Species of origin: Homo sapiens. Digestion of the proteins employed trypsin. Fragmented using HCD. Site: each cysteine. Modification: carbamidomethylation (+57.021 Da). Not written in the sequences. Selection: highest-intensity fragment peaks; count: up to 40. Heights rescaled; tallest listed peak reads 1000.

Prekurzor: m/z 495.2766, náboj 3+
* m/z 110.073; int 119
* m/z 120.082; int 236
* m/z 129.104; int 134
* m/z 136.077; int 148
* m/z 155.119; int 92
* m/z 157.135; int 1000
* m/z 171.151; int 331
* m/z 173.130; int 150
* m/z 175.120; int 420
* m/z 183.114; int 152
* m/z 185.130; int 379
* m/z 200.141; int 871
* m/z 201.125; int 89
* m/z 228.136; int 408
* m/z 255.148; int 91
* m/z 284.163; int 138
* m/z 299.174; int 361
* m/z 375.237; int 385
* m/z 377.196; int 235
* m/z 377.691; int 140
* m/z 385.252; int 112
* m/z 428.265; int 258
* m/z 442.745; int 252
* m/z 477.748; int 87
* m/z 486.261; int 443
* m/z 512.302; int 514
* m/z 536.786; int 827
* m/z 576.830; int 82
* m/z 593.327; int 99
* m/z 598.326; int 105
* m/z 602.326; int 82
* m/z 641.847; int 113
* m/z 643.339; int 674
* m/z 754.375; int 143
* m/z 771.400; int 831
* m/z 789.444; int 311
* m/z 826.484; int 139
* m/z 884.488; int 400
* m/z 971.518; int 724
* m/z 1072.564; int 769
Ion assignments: y1+ +R (175.120); y3+ +SL (375.237); y4+ +H (512.302); y5+ +M (643.339); y6+ +Q (771.400); y7+ +L (884.488); y7++ (442.745); y8+ +S (971.518); y8++ (486.261); y9+ +T (1072.564); y9++ (536.786); y10++ +I (593.327); b2+ +AL (185.130); b3+ +N (299.174); y6-NH3+ (754.375); y6-H2O++ (377.196); y6-NH3++ (377.691); y8-NH3++ (477.748); a2+ (157.135); int. SL-CO (173.130); int. SL-H2O (183.114); int. LN-CO (200.141); int. SL (201.125); int. LN (228.136); imm. H (110.073)
Candidate sequences:
1. ALNITSLQMHSLR	almost certain
Molecular formula: C63H110N20O19S
Error: +6.9 ppm
Matched intensity: 82%
Taxon: Homo sapiens
Observed mass: 1482.808 Da
Order not fixed by the main ion series: A1-L2, S11-L12